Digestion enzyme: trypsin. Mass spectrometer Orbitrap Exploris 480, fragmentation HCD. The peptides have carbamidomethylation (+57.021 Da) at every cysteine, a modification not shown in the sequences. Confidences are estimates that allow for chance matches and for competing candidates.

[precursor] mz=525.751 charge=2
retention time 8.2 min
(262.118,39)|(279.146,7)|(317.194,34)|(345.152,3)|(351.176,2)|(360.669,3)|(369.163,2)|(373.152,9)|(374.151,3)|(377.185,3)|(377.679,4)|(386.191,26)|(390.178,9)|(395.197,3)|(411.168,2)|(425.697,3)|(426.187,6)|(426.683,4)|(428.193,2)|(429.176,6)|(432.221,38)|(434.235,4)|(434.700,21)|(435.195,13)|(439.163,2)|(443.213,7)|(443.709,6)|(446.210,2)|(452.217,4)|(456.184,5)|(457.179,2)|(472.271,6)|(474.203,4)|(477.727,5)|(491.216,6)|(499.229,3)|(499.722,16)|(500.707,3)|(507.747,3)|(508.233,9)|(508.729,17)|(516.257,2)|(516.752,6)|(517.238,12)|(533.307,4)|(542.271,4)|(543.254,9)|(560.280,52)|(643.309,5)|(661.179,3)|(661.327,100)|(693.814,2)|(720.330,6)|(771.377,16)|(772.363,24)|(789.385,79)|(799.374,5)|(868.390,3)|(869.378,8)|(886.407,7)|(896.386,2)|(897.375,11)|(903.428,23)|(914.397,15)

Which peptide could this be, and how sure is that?
FNQTQDAAR
Chance of being right: 99%

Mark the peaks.
- 262.118: b2
- 317.194: y3
- 373.152: b3-NH3
- 386.191: y7-H2O++
- 390.178: b3
- 395.197: y7++
- 432.221: y4
- 443.213: y8-H2O++
- 443.709: y8-NH3++
- 452.217: y8++
- 474.203: b4-NH3
- 516.752: p-H2O++
- 517.238: p-NH3++
- 542.271: y5-H2O
- 543.254: y5-NH3
- 560.280: y5
- 661.327: y6
- 771.377: y7-H2O
- 772.363: y7-NH3
- 789.385: y7
- 886.407: y8-NH3
- 903.428: y8